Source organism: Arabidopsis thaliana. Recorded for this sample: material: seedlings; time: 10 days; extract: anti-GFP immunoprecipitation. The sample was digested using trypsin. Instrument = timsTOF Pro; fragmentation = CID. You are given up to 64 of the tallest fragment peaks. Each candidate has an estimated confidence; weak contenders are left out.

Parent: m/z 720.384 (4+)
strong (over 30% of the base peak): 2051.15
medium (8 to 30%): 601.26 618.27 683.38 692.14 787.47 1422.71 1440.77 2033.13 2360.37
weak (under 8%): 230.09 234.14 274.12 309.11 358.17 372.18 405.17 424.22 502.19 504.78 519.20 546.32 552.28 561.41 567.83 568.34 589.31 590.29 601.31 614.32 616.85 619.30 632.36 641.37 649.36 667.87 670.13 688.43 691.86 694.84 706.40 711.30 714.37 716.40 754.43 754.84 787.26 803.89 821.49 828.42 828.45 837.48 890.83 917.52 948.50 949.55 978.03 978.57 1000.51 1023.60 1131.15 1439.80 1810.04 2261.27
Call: NPC[Carbamidomethyl]FVPIPGSGLTKLHDKETGITQLR
Probability: 0.60
Competing matches: none
Explained peaks: b4-NH3 = 502.19; b4 = 519.20; b5-NH3 = 601.26; b5 = 618.27; y11(2+) = 649.36; y21(3+) = 754.43; y22(3+) = 787.47; b7 = 828.42; y8 = 917.52; y21(2+) = 1131.15; y16 = 1810.04; y19-H2O = 2033.13; y19 = 2051.15; y21 = 2261.27; y22 = 2360.37